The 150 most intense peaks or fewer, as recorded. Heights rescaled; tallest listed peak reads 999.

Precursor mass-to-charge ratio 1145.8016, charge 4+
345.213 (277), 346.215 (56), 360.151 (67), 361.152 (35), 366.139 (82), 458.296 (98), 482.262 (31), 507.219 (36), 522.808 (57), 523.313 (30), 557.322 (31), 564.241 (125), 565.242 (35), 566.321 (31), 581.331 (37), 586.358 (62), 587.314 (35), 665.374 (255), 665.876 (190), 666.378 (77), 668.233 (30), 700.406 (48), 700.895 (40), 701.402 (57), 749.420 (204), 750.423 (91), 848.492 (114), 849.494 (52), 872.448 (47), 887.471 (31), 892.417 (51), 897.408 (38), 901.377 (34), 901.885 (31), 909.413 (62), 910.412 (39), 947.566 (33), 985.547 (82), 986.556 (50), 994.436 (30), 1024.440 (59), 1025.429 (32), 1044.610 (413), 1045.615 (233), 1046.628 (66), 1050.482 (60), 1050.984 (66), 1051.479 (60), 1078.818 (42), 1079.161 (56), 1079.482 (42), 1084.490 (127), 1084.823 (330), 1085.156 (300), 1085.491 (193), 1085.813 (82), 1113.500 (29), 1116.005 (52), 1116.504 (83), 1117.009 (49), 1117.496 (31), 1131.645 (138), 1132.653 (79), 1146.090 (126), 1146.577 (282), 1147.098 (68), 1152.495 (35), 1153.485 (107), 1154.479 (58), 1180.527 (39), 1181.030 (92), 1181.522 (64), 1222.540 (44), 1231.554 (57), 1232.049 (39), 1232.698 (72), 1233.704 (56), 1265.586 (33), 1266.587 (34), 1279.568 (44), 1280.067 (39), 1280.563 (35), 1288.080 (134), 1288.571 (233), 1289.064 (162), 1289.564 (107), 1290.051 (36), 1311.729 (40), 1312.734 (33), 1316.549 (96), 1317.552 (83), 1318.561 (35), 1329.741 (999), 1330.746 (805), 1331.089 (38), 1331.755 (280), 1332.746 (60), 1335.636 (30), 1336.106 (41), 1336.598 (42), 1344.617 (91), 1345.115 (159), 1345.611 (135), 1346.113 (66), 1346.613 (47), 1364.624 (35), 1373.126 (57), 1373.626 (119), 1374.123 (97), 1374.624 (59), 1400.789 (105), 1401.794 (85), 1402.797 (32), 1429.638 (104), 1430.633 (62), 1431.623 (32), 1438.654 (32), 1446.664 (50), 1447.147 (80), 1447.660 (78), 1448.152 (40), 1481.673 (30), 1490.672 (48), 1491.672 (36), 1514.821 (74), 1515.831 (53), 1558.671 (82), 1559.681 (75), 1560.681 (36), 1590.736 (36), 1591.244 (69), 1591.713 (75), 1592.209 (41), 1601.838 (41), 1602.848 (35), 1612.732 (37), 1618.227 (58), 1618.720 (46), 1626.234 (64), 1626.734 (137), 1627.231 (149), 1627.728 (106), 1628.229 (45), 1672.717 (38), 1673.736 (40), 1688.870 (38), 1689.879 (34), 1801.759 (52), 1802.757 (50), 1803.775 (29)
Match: SAFC[Carbamidomethyl]SDKLDEYLENEGKLMETNIGFSSNAPTSPVVYQLPTK (firm, 99%)
Mods: carbamidomethylation on C4; Calculated monoisotopic mass: 4579.1775 Da; Precursor mass error: -0.0 ppm; From protein: MAX gene-associated protein (Mga, A2AWL7); Measured neutral mass: 4579.177 Da; Order taken from the database: S1-D6, K7-L8, G16-L18, T21-N22, P39-K41
Labelled peaks:
| m/z | ion |
|---|---|
| 345.213 | y3 |
| 346.215 | y3 13C |
| 360.151 | SSNA internal |
| 361.152 | SSNA internal 13C |
| 458.296 | y4 |
| 482.262 | PTSPV internal |
| 522.808 | y9++ |
| 523.313 | y9++ 13C |
| 557.322 | y10-H2O++ |
| 566.321 | y10++ |
| 581.331 | PTSPVV internal |
| 586.358 | y5 |
| 587.314 | PVVYQ internal |
| 665.374 | y12++ |
| 665.876 | y12++ 13C |
| 666.378 | y12++ 13C2 |
| 668.233 | b6 |
| 700.406 | PVVYQL internal |
| 700.895 | y13++ |
| 701.402 | y13++ 13C |
| 749.420 | y6 |
| 750.423 | y6 13C |
| 848.492 | y7 |
| 849.494 | y7 13C |
| 901.377 | b15++ |
| 901.885 | b15++ 13C |
| 909.413 | b8 |
| 910.412 | b8 13C |
| 947.566 | y8 |
| 1024.440 | b9 |
| 1025.429 | b9 13C |
| 1044.610 | y9 |
| 1045.615 | y9 13C |
| 1046.628 | y9 13C2 |
| 1050.482 | b18++ |
| 1050.984 | b18++ 13C |
| 1051.479 | b18++ 13C2 |
| 1084.490 | b29+++ |
| 1084.823 | b29+++ 13C |
| 1085.156 | b29+++ 13C2 |
| 1085.491 | b29+++ 13C3 |
| 1116.005 | b19++ |
| 1116.504 | b19++ 13C |
| 1117.009 | b19++ 13C2 |
| 1117.496 | b19++ 13C3 |
| 1131.645 | y10 |
| 1132.653 | y10 13C |
| 1153.485 | b10 |
| 1154.479 | b10 13C |
| 1180.527 | b20++ |
| 1181.030 | b20++ 13C |
| 1181.522 | b20++ 13C2 |
| 1222.540 | b21-NH3++ |
| 1232.698 | y11 |
| 1233.704 | y11 13C |
| 1279.568 | b22-NH3++ |
| 1280.067 | b22-NH3++ 13C |
| 1280.563 | b22-NH3++ 13C2 |
| 1288.080 | b22++ |
| 1288.571 | a11 |
| 1289.564 | a11 13C |
| 1311.729 | y12-H2O |
| 1312.734 | y12-H2O 13C |
| 1316.549 | b11 |
| 1317.552 | b11 13C |
| 1318.561 | b11 13C2 |
| 1329.741 | y12 |
| 1330.746 | y12 13C |
| 1331.755 | y12 13C2 |
| 1332.746 | y12 13C3 |
| 1336.106 | b23-NH3++ |
| 1336.598 | b23-NH3++ 13C |
| 1344.617 | b23++ |
| 1345.115 | b23++ 13C |
| 1345.611 | b23++ 13C2 |
| 1346.113 | b23++ 13C3 |
| 1364.624 | b24-NH3++ |
| 1373.126 | b24++ |
| 1373.626 | b24++ 13C |
| 1374.123 | b24++ 13C2 |
| 1374.624 | b24++ 13C3 |
| 1400.789 | y13 |
| 1401.794 | y13 13C |
| 1402.797 | y13 13C2 |
| 1429.638 | b12 |
| 1430.633 | b12 13C |
| 1431.623 | b12 13C2 |
| 1446.664 | b25++ |
| 1447.147 | b25++ 13C |
| 1447.660 | b25++ 13C2 |
| 1448.152 | b25++ 13C3 |
| 1481.673 | b26-NH3++ |
| 1514.821 | y14 |
| 1515.831 | y14 13C |
| 1558.671 | b13 |
| 1559.681 | b13 13C |
| 1560.681 | b13 13C2 |
| 1590.736 | b28++ |
| 1591.244 | b28++ 13C |
| 1601.838 | y15 |
| 1602.848 | y15 13C |
| 1626.234 | b29++ |
| 1626.734 | b29++ 13C |
| 1627.231 | b29++ 13C2 |
| 1627.728 | b29++ 13C3 |
| 1672.717 | b14 |
| 1673.736 | b14 13C |
| 1688.870 | y16 |
| 1689.879 | y16 13C |
| 1801.759 | b15 |
| 1802.757 | b15 13C |
| 1803.775 | b15 13C2 |

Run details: The sample was prepared from Mus musculus. The instrument was Q Exactive Plus.